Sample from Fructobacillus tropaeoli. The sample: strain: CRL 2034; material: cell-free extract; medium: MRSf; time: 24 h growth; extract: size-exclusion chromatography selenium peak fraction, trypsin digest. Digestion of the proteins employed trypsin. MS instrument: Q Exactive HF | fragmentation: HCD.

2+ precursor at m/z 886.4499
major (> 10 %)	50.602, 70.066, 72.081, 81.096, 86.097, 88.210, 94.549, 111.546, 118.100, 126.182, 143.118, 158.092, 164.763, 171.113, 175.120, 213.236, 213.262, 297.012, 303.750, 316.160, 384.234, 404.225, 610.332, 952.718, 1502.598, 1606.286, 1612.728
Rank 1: AVGRPETQESAIEASAR, 90%
PTMs: none
Molecular formula: C72H122N24O28
Theoretical neutral mass: 1770.8860 Da
Share of listed intensity explained: 52%
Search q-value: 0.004
Species: Fructobacillus tropaeoli
Measured neutral mass: 1770.885 Da
Order not fixed by the main ion series: A1-V2, G3-R4, P5-E6, T7-E13, A14-A16
Assignments: P immonium (70.066) | V immonium (72.081) | L/I immonium (86.097) | a2 (143.118) | y1-NH3 (158.092) | b2 (171.113) | y1 (175.120) | y3-NH3 (316.160) | b4 (384.234) | y4 (404.225) | b6 (610.332)